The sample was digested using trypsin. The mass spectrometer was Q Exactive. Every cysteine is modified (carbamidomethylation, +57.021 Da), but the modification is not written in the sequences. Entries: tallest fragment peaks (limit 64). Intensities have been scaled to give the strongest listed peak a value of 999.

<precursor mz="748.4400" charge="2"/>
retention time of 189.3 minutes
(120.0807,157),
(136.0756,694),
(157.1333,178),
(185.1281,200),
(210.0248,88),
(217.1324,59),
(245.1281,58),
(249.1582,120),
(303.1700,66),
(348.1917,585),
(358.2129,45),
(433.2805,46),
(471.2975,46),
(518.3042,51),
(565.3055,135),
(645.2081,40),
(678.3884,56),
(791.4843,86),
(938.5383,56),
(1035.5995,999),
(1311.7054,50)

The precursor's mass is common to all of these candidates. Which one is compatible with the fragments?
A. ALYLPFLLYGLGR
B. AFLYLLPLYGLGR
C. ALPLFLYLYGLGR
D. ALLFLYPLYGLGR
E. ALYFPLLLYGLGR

Candidate A, ALYLPFLLYGLGR.

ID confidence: 0.99
Assignments:
y9: 1035.5995
Imm-Y: 136.0756
b3: 348.1917
b2: 185.1281
a2: 157.1333
Imm-F: 120.0807
y5: 565.3055
y7: 791.4843
internal-PF-CO: 217.1324
internal-PF: 245.1281
y8: 938.5383
y6: 678.3884
y9²⁺: 518.3042
internal-LPFL: 471.2975
internal-LPF: 358.2129